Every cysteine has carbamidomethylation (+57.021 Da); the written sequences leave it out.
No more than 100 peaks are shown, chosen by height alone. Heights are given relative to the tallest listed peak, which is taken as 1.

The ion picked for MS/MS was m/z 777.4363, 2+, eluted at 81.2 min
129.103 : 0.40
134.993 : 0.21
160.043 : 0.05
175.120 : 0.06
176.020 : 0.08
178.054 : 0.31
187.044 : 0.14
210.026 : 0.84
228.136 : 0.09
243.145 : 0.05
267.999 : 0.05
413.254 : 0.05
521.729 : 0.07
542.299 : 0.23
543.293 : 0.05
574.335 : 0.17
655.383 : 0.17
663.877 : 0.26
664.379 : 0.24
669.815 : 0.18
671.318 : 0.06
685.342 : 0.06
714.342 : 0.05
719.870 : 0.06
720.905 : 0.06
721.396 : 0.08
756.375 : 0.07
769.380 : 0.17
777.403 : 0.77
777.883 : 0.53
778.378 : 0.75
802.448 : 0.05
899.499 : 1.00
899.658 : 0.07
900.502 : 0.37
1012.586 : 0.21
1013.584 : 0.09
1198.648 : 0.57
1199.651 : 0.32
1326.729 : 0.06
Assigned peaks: y1 (175.120) | y5 (574.335) | y7 (802.448) | y8 (899.499) | y9 (1012.586) | y11 (1198.648) | y12++ (663.877) | y13++ (720.905) | b2 (228.136) | b4 (413.254) | b5 (542.299) | b6 (655.383) | int(NK) (243.145) | y12++ isotope (664.379) | y8 isotope (900.502) | y9 isotope (1013.584) | y11 isotope (1199.651)
Top hit: INKGELPLDQLGTR [99%]
PTMs: none
Elemental formula: C67H116N20O22
Monoisotopic mass: 1552.8573 Da
Precursor error: +0.5 ppm
Bond coverage: 9 of 13
Observed mass: 1552.858 Da

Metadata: Proteolysis: trypsin. Tandem mass spectra were obtained on Q Exactive.